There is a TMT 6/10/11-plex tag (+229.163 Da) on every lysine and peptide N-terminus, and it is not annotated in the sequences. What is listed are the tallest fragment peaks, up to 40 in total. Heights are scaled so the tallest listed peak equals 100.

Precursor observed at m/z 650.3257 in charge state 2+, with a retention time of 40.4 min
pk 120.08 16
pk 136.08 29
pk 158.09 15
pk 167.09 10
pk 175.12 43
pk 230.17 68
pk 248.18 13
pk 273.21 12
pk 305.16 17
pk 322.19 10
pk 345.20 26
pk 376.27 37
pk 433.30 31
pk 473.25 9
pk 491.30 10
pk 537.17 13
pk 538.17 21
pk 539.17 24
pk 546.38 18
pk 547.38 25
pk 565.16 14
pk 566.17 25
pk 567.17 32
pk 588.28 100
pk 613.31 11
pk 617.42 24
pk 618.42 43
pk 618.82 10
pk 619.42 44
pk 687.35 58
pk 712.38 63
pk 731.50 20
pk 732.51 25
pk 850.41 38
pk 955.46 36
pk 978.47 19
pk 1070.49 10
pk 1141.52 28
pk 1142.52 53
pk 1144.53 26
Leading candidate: DQDVYQFR (90%)
Modifications: only the fixed ones | Elemental formula: C55[13C]4H87N14[15N]O18 | Monoisotopic mass: 1298.6458 Da | Intensity explained: 50% | Cleavages seen: 7 of 7 | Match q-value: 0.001 | Residues the ladder does not order: none
Assigned peaks: y1 175.12, y2 322.19, y4 613.31, y5 712.38, y7 955.46, b1 345.20, b2 473.25, b3 588.28, b4 687.35, b5 850.41, b6 978.47, y1-NH3 158.09, y2-NH3 305.16, Imm-F 120.08, Imm-Y 136.08, cleaved tag 230.17

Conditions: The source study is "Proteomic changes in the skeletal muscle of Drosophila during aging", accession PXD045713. This sample is of Drosophila melanogaster origin. Digestion protease: trypsin. The fragmentation method was HCD, and the measurements were made on Orbitrap Fusion.